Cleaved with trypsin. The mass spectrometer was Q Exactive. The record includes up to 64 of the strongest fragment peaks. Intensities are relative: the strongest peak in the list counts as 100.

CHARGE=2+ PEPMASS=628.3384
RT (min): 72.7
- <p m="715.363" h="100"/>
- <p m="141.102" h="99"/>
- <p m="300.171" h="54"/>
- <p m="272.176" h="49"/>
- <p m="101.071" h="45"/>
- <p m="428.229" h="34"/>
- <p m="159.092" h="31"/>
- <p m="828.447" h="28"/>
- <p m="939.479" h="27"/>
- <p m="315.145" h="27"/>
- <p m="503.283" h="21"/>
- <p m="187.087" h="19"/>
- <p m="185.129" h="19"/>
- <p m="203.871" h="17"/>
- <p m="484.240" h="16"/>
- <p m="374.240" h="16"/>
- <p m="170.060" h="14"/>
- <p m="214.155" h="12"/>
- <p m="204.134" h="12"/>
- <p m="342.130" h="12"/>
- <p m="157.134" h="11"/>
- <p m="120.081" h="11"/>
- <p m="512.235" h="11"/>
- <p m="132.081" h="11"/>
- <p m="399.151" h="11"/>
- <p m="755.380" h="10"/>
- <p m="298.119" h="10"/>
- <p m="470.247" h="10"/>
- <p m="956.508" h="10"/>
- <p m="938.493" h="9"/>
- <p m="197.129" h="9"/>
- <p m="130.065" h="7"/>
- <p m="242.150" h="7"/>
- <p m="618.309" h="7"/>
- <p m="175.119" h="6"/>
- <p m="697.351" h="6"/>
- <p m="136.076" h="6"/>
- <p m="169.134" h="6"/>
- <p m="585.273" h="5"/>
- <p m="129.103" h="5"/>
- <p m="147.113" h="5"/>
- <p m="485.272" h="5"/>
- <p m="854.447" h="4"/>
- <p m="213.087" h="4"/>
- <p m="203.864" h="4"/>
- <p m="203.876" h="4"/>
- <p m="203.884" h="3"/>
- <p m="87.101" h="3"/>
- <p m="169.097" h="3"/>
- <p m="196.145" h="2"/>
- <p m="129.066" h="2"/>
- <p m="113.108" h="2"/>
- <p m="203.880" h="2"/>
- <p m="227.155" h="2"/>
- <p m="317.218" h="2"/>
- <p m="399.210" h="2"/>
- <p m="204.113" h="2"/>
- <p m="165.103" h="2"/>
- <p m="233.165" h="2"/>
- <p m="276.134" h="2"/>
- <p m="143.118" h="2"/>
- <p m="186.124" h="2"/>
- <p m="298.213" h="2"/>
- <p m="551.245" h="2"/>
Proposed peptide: IWQIPDEGLGK (0.99)
Molecular formula: C58H90N14O17
Neutral mass: 1254.662 Da
Marked peaks: 101.071 = imm(Q), 129.103 = y1-H2O+, 147.113 = y1+, 159.092 = imm(W), 186.124 = y2-H2O+, 204.134 = y2+, 213.087 = int. PD, 214.155 = int. QI-CO, 242.150 = int. QI, 272.176 = a2+, 300.171 = b2+, 315.145 = int. WQ, 317.218 = y3+, 342.130 = int. PDE, 374.240 = y4+, 399.151 = int. PDEG, 428.229 = b3+, 470.247 = y9-NH3++, 485.272 = y5-H2O+, 503.283 = y5+, 512.235 = int. PDEGL, 618.309 = y6+, 697.351 = y7-H2O+, 715.363 = y7+, 828.447 = y8+, 938.493 = y9-H2O+, 939.479 = y9-NH3+, 956.508 = y9+